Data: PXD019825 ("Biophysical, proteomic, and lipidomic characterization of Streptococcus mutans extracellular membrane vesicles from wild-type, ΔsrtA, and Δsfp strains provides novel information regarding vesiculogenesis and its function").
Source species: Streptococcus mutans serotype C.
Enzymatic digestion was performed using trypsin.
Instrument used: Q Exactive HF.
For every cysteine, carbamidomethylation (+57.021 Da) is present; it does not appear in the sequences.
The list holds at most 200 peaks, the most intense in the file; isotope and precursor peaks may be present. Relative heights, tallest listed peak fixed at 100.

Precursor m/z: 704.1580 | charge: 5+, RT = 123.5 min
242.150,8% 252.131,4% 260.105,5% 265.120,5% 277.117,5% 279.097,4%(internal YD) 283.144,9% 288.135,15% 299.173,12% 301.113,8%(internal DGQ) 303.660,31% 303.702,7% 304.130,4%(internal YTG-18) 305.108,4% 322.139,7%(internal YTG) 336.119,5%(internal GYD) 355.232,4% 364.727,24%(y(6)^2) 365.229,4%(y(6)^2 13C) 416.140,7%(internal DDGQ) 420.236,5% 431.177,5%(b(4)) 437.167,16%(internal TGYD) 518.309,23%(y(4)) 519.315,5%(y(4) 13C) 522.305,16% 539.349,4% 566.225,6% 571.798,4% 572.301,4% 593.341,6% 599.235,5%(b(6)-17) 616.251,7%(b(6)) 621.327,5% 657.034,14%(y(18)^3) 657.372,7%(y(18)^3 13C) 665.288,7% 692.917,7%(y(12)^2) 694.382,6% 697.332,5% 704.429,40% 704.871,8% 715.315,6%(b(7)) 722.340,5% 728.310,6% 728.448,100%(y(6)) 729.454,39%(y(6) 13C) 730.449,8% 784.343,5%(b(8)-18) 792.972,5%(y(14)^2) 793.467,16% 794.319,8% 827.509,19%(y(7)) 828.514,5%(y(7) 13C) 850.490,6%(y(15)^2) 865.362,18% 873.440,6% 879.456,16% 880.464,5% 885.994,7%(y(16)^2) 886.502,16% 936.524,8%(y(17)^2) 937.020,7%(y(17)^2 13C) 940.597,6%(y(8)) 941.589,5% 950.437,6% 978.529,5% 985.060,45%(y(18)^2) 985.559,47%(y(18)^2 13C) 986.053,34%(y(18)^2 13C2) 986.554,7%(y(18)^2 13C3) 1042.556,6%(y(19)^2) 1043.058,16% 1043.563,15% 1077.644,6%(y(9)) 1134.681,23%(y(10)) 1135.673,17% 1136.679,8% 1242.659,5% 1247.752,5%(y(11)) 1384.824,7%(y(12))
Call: SLDDGQVSFYTGYDPTADSLHLGHLVPILVMR
Certainty: very high, 99%
PTMs: none; Theoretical neutral mass: 3515.7395 Da; Mass error: +4.0 ppm; Cleavages seen: 17 of 31; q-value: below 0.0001; Protein: Tyrosine--tRNA ligase (tyrS, Q8DS44); Taxon: Streptococcus mutans; Observed mass: 3515.754 Da; Order not fixed by the main ion series: S1-D4, G5-Q6, S8-Y13, S19-L20, P27-I28, L29-R32